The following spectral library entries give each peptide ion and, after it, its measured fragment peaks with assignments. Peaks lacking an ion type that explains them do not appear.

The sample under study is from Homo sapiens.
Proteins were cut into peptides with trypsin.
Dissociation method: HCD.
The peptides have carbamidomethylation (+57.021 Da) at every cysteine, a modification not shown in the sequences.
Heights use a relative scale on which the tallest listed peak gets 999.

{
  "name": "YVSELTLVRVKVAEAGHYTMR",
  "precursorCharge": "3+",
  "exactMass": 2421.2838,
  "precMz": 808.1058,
  "peaks": [[110.073,48,"imm(H)"],[136.077,560,"imm(Y)"],[175.121,107,"y(1)+"],[217.084,60,"SE internal"],[235.146,767,"a(2)+"],[263.141,231,"b(2)+"],[350.175,57,"b(3)+"],[479.218,61,"b(4)+"],[570.275,50,"y(4)+"],[694.423,50,"b(12)++"],[707.337,50,"y(5)+"],[720.730,95,"y(19)+++"],[721.065,137,"y(19)+++ M+1"],[764.355,137,"y(6)+"],[802.435,79,"parent-NH3+++"],[835.396,159,"y(7)+"],[865.489,97,"y(15)++"],[916.011,308,"y(16)++"],[964.431,74,"y(8)+"],[972.555,216,"y(17)++"],[1035.483,133,"y(9)+"],[1037.071,138,"y(18)++"],[1072.085,79,"y(19)-NH3++"],[1080.594,999,"y(19)++"],[1130.129,79,"y(20)++"],[1134.544,88,"y(10)+"]]
}
Probability: 99%

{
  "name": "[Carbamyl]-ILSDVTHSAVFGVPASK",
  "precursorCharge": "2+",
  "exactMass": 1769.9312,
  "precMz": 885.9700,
  "peaks": [[129.103,376,"a(1)+"],[130.085,37,"y(1)-NH3+"],[141.102,33,"PA-CO internal"],[147.112,120,"y(1)+"],[157.097,233,"b(1)+"],[169.097,112,"PA internal"],[216.134,65,"y(2)-H2O+"],[234.145,339,"y(2)+"],[256.130,119,"PAS internal"],[270.182,141,"b(2)+"],[298.140,35,"LSD-H2O internal"],[305.184,59,"y(3)+"],[316.151,44,"LSD internal"],[339.203,65,"b(3)-H2O+"],[384.222,64,"y(4)-H2O+"],[402.234,999,"y(4)+"],[501.307,37,"y(5)+"],[558.329,46,"y(6)+"],[705.392,56,"y(7)+"],[799.409,45,"y(16)-NH3++"],[896.445,38,"b(8)+"],[962.531,57,"y(10)+"],[1066.556,65,"b(10)+"],[1270.646,64,"b(12)+"]]
}
Probability: 99%